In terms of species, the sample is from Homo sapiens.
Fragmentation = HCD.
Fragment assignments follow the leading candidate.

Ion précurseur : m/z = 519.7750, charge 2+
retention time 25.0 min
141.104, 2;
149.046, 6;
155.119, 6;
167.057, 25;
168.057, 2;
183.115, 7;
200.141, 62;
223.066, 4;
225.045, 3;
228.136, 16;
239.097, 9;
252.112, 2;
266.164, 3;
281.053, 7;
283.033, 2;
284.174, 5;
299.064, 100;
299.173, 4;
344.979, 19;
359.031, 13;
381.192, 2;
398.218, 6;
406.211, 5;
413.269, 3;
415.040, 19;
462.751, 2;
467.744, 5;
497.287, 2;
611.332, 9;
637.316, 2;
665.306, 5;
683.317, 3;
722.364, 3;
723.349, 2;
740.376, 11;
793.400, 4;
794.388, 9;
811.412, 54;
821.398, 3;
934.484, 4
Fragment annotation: 284.174 = y2 +HK | 398.218 = y3 +N | 497.287 = y4 +V | 611.332 = y5 +N | 740.376 = y6 +E | 811.412 = y7 +A | 406.211 = y7++ | 462.751 = y8++ +I | 228.136 = b2 +NI | 299.173 = b3 +A | 266.164 = y2-H2O | 381.192 = y3-NH3 | 722.364 = y6-H2O | 723.349 = y6-NH3 | 793.400 = y7-H2O | 794.388 = y7-NH3 | 200.141 = a2 | 252.112 = internal NH
Plausible peptides:
1) NIAENVNHK (prob. 0.99)
Calculated monoisotopic mass: 1037.5254 Da | Matched intensity: 45% | Protein: Cobalamin binding intrinsic factor (CBLIF, P27352) | Observed mass: 1037.535 Da | Order not shown by the fragments: H8-K9